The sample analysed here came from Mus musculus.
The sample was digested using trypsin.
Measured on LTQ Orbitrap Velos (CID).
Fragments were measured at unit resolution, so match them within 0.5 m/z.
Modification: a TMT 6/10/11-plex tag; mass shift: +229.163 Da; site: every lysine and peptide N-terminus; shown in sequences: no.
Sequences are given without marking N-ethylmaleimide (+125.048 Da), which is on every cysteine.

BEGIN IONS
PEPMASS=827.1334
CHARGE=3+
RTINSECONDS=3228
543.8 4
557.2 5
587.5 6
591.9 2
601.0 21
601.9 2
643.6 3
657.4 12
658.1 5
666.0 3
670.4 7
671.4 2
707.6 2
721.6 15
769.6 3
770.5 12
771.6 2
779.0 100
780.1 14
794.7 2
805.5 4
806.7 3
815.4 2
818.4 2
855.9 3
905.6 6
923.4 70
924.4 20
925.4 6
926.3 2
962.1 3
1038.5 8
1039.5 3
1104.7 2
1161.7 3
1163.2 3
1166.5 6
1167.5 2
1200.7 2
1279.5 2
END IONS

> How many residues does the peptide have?
Residue count: 18.

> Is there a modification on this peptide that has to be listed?
No modification to report.

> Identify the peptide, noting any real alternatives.
- KPISTTNLQDPGVLGCPR, 99%

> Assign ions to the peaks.
ion	m/z
b_6(2+)	543.8
y_4	557.2
b_1	587.5
b_7(2+)	601.0
b_8(2+)	657.4
y_5	670.4
y_5 isotope	671.4
b_9(2+)	721.6
b_10(2+)	779.0
b_12(2+)	855.9
y_8	923.4
y_8 isotope	924.4
b_14(2+)	962.1
y_9	1038.5
y_9 isotope	1039.5
y_10	1166.5
y_10 isotope	1167.5
b_7	1200.7

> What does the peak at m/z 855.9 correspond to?
It is b_12(2+) at m/z 855.9: the first 12 residues (KPISTTNLQDPG), charge 2+.